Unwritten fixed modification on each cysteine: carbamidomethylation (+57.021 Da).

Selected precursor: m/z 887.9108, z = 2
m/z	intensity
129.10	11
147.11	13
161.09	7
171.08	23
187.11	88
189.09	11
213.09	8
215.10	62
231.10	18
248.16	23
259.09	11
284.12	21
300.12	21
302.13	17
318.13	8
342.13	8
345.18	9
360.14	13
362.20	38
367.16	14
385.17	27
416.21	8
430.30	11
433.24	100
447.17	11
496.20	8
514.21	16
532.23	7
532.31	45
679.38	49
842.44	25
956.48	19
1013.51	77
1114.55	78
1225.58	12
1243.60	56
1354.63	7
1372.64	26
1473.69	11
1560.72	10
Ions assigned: y1 (147.11); y2 (248.16); y3 (362.20); y4 (433.24); y5 (532.31); y6 (679.38); y7 (842.44); y8 (956.48); y9 (1013.51); y10 (1114.55); y11 (1243.60); y12 (1372.64); y13 (1473.69); y14 (1560.72); b2 (215.10); b3 (302.13); b5 (532.23); y1-H2O (129.10); y3-NH3 (345.18); y4-NH3 (416.21); y11-H2O (1225.58); y12-H2O (1354.63); b3-H2O (284.12); b4-H2O (385.17); b5-H2O (514.21); a2 (187.11); ST-CO internal (161.09); ST-H2O internal (171.08); ST internal (189.09); TE-H2O internal (213.09); TE internal (231.10); EE internal (259.09); STE-H2O internal (300.12); STE internal (318.13); TEE-H2O internal (342.13); TEE internal (360.14); STEE internal (447.17)
Best candidate: DVSTEETGNYFVANTK
Chance of being right: 0.99
Modified residues: none | Elemental formula: C76H115N19O30 | Calculated mass: 1773.8057 Da | Mass error: +0.7 ppm | Intensity explained: 97% | Source protein: Outer membrane receptor (SMUL_2085, A0AA86AM44) | Residues: 596-611 | Order not shown by the fragments: D1-V2

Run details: Organisms in this study: Sulfurospirillum multivorans and Sulfurospirillum cavolei NBRC 109482. Sample conditions: material: cells; extract: crude extract, short SDS gel cleanup. The protease used was trypsin. The instrument in this experiment was Orbitrap Fusion; ions were fragmented by HCD.